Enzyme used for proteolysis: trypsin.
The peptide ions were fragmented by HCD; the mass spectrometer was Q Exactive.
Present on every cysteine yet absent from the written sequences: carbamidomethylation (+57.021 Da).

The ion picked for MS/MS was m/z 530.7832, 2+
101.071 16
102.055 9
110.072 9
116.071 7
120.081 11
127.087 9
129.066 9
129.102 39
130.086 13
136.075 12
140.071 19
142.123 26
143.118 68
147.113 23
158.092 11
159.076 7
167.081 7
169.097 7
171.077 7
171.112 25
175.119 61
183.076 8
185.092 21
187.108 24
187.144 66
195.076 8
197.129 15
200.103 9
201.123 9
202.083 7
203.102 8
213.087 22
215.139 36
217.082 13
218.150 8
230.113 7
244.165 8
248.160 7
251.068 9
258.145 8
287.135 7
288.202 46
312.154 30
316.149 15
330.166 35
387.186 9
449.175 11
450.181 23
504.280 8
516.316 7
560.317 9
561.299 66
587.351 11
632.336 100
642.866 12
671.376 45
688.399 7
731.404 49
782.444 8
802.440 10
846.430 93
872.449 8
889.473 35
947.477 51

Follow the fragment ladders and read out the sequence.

The precursor appears at m/z 530.7832 with charge 2+; its neutral mass is 1059.552 Da.

In the y series, reading runs from the C-terminus and begins at water plus a proton (19.018):
y1 175.119: +156.101 = R
y? 504.280: +329.161 = an open gap
y? 561.299: +57.019 = G
y? 632.336: +71.037 = A
y? 731.404: +99.068 = V
y? 846.430: +115.026 = D
y? 947.477: +101.047 = T
The gap from the last y ion to the whole peptide (MH+) is 113.08, which corresponds to L/I

Stepping through the b ions from the N-terminus, beginning from a proton (1.007):
b2 215.139: +214.132 = tentatively L/I + T, order unknown
b3 330.166: +115.027 = D

From these steps alone: LTDVAG(329.161 Da)R. L is written for L/I.

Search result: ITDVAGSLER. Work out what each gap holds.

The gap of 329.161 is SLE, calculated 329.159.
Total: 1059.556 Da calculated, 1059.552 Da from the precursor.

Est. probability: 99%
Fragment ions: int. AG-CO at 101.071, imm(E) at 102.055, int. AG at 129.066, int. VA-CO at 143.118, y1-NH3 at 158.092, int. VA at 171.112, y1 at 175.119, a2 at 187.144, b2-H2O at 197.129, int. SL at 201.123, b2 at 215.139, int. TD at 217.082, int. GSL at 258.145, y2-NH3 at 287.135, b3-H2O at 312.154, int. TDV at 316.149, b3 at 330.166, int. TDVA at 387.186, y4 at 504.280, y5 at 561.299, y6 at 632.336, y7 at 731.404, y8 at 846.430, y9 at 947.477